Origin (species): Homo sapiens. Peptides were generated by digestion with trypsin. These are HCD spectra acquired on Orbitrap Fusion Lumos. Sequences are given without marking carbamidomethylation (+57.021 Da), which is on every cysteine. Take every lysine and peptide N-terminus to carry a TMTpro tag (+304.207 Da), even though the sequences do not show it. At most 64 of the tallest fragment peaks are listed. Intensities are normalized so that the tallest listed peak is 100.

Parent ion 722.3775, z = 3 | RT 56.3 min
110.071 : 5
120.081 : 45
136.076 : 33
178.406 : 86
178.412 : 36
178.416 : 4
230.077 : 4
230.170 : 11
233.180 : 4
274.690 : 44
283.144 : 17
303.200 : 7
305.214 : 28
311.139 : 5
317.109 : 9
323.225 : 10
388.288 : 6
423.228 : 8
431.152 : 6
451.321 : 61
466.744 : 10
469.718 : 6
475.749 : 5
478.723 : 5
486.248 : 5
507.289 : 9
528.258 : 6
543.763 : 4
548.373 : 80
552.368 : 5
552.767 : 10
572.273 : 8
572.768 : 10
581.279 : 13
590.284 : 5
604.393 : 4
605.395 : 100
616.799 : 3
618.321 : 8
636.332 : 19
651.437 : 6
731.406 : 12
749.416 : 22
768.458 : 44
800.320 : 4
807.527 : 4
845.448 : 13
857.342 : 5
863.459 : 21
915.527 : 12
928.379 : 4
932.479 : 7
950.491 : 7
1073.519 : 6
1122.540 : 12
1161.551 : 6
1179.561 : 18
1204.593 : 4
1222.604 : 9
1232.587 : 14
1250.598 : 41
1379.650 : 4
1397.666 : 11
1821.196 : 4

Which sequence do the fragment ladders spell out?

Neutral mass 2164.111 Da (precursor m/z 722.3775, 3+).

The y series goes from the C-terminus, and its starting value is water plus a proton (19.018):
y1 451.321: +432.303 = K(+304.21)
y2 548.373: +97.052 = P
y3 605.395: +57.022 = G
y4 768.458: +163.063 = Y
y5 915.527: +147.069 = F
MH+ - last y ion: 1249.59 = an unresolved gap

b-ion series, N-terminus onward, starting at 1.007 (a proton):
b? 507.289: +506.282 = a gap that fits A + M, or D + S, after taking off the terminal +304.21 (order open)
b? 636.332: +129.043 = E
b? 749.416: +113.084 = L/I
b? 863.459: +114.043 = N
b? 950.491: +87.032 = S
b? 1122.540: +172.049 = a gap that fits D + G (order open)
b? 1179.561: +57.021 = G
b? 1250.598: +71.037 = A
b? 1397.666: +147.068 = F

That gives [gap 506.282]ELNS[gap 172.049]GAFYGPK; these steps do not settle the rest. L stands for leucine or isoleucine, which have the same mass.

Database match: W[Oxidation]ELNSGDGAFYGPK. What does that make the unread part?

Gap 506.282 -> [TMTpro]-W[Oxidation] (506.281)
Gap 172.049 -> GD (172.048)
Calculated mass 2164.109 Da; observed 2164.111 Da.

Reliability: highly likely
What each peak is:
120.081 immonium F
136.076 immonium Y
230.077 GDG internal
274.690 y2^2+
283.144 FY-CO internal
303.200 y3^2+
305.214 cleaved tag
311.139 FY internal
317.109 SGDG internal
451.321 y1
507.289 b1
548.373 y2
605.395 y3
618.321 b2-H2O
636.332 b2
731.406 b3-H2O
749.416 b3
768.458 y4
845.448 b4-H2O
863.459 b4
915.527 y5
932.479 b5-H2O
950.491 b5
1122.540 b7
1161.551 b8-H2O
1179.561 b8
1222.604 a9
1232.587 b9-H2O
1250.598 b9
1379.650 b10-H2O
1397.666 b10